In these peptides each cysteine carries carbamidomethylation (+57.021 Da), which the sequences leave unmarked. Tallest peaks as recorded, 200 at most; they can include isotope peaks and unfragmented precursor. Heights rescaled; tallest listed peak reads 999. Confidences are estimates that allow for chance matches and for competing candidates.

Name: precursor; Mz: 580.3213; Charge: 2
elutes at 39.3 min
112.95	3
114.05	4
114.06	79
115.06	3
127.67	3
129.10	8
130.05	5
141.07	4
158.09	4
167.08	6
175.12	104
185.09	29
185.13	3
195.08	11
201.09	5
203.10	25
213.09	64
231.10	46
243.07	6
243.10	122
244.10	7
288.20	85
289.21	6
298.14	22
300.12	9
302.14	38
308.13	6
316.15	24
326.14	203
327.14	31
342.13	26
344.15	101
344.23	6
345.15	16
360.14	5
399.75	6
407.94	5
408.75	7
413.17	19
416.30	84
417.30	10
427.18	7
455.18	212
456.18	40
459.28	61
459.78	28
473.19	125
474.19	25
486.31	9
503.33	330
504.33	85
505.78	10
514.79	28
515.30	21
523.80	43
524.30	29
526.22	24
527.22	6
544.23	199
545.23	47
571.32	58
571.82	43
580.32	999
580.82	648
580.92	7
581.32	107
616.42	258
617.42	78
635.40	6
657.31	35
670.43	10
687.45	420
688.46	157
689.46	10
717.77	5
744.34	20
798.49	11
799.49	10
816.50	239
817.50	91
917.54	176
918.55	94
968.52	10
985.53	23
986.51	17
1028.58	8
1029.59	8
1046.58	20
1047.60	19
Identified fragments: 114.06 b1+, 115.06 b1+ 13C, 158.09 y1-NH3+, 175.12 y1+, 185.13 int(AL), 201.09 int(EA), 203.10 int(ET-CO), 213.09 int(ET-H2O), 231.10 int(ET), 243.10 b2+, 244.10 b2+ 13C, 288.20 y2+, 289.21 y2+ 13C, 302.14 int(TEA), 316.15 a3+, 326.14 b3-H2O+, 327.14 b3-H2O+ 13C, 342.13 int(ETE-H2O), 344.15 b3+, 344.23 y6++, 345.15 b3+ 13C, 360.14 int(ETE), 399.75 y7-H2O++, 408.75 y7++, 416.30 y3+, 417.30 y3+ 13C, 455.18 b4-H2O+, 456.18 b4-H2O+ 13C, 459.28 y8++, 459.78 y8++ 13C, 473.19 b4+, 474.19 b4+ 13C, 486.31 y4-NH3+, 503.33 y4+, 504.33 y4+ 13C, 514.79 y9-H2O++, 515.30 y9-H2O++ 13C, 523.80 y9++, 524.30 y9++ 13C, 526.22 b5-H2O+, 527.22 b5-H2O+ 13C, 544.23 b5+, 545.23 b5+ 13C, 571.32 precursor-H2O++, 571.82 precursor-H2O++ 13C, 580.32 precursor++, 580.82 precursor++ 13C, 581.32 precursor++ 13C2, 616.42 y5+, 617.42 y5+ 13C, 657.31 b6+, 687.45 y6+, 688.46 y6+ 13C, 689.46 y6+ 13C2, 744.34 b7+, 798.49 y7-H2O+, 799.49 y7-H2O+ 13C, 816.50 y7+, 817.50 y7+ 13C, 917.54 y8+, 918.55 y8+ 13C, 985.53 b9+, 1028.58 y9-H2O+, 1029.59 y9-H2O+ 13C, 1046.58 y9+
Top hit: (+42.01)-AETEALSKLR
Probability correct: 99%
Not ruled out: none close
Modified residues: acetylation on the N-terminus
Formula: C49H86N14O18
Monoisotopic mass: 1158.6245 Da
Precursor mass error: +3.1 ppm
Protein match: Protein HTATIP2 (HTATIP2, Q9BUP3)
Position in protein: 2-11
Taxon: Homo sapiens

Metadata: Organism of origin: Homo sapiens. The sample was digested using trypsin. The spectra were recorded with HCD fragmentation.